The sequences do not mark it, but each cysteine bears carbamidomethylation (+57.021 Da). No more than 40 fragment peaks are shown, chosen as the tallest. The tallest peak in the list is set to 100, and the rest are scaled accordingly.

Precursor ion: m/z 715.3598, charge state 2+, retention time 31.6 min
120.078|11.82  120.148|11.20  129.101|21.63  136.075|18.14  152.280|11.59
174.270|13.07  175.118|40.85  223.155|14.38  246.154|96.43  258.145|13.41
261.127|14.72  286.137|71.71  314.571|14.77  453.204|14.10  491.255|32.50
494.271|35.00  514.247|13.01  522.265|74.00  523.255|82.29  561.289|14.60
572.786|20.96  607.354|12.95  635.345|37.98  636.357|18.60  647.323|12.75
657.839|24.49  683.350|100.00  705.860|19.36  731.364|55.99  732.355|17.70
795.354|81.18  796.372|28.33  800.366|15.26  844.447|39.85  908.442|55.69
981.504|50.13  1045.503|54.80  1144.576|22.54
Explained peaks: 175.118 (y1), 246.154 (y2), 561.289 (y5), 795.354 (y7), 908.442 (y8), 1045.503 (y9), 523.255 (y9²⁺), 1144.576 (y10), 572.786 (y10²⁺), 657.839 (y12²⁺), 286.137 (b3), 522.265 (b5), 635.345 (b6), 731.364 (y7-CH4SO), 844.447 (y8-CH4SO), 981.504 (y9-CH4SO), 491.255 (y9-CH4SO²⁺), 514.247 (y9-H2O²⁺), 258.145 (a3), 494.271 (a5), 607.354 (a6), 683.350 (precursor-CH4SO²⁺)
Best hit: DGLVHISM(ox)LSDAR
ID confidence: 99%
Not ruled out: none in contention
Formula: C59H100N18O21S | Error: +1.4 ppm | Matched intensity: 80% | Cleavages seen: 8 of 12

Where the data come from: The proteins were cleaved with trypsin. Acquired on Orbitrap Exploris 480 with HCD.